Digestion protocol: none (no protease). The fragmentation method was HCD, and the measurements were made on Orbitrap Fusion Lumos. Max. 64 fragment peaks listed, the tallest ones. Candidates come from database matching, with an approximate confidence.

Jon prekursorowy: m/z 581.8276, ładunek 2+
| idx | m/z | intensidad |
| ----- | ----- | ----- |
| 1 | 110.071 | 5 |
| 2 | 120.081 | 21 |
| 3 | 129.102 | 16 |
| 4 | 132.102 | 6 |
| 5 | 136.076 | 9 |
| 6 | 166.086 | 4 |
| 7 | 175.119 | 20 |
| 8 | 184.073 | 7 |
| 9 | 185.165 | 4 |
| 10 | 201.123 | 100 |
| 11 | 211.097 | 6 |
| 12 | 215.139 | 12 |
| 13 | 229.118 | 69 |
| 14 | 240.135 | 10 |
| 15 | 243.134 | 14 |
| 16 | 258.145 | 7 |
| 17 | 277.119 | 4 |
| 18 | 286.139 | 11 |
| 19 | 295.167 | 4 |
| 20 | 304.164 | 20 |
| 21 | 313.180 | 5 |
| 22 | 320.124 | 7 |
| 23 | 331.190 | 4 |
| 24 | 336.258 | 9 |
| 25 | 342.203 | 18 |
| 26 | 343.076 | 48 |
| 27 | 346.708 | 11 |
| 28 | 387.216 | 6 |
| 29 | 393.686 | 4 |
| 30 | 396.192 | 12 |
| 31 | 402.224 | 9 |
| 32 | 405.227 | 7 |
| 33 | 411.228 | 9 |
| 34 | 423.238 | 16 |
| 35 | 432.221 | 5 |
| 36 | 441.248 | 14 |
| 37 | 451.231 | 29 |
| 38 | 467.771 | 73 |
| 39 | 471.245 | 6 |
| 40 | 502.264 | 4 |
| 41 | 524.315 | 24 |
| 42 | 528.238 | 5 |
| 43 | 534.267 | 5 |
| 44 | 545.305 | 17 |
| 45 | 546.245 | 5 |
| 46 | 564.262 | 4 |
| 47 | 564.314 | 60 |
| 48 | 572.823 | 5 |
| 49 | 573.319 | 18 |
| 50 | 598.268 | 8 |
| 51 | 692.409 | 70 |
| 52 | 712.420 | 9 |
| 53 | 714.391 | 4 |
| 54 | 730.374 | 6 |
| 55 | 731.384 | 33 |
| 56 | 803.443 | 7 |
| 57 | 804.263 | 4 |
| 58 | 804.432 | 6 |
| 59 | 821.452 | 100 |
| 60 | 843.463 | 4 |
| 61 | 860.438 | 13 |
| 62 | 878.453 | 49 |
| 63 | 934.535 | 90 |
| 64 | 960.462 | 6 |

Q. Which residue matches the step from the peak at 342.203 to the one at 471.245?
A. They sit 129.042 apart, and that matches glutamate (E) (residue mass 129.043).

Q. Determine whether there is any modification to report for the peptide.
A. No reportable modification.

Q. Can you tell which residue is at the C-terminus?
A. R, that is, arginine.

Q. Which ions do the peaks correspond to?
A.
ion	m/z
y1	175.119
y2	304.164
y3	451.231
y4	564.314
y5	692.409
y5^2	346.708
y6	821.452
y6^2	411.228
y7	934.535
y7^2	467.771
y8^2	524.315
b2	229.118
b3	342.203
b4	471.245
b6	712.420
y6-18	803.443
y6-17	804.432
y6-18^2	402.224
a2	201.123
precursor-18^2	572.823
precursor-17^2	573.319
int LE-28	215.139
int EK-18	240.135
int LE	243.134
int EK	258.145
int FE	277.119
imm(F)	120.081

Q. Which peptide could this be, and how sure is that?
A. DILEKLFER 99%

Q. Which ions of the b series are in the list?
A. b2, b3, b4 and b6.

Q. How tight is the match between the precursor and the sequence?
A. Computed m/z 581.8270, giving +1.1 ppm error.

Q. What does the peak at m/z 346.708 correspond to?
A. That's y5^2 at m/z 346.708, in other words the last 5 residues (KLFER), charge 2+.

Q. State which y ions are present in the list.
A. y1, y2, y3, y4, y5, y6, y7 and y8.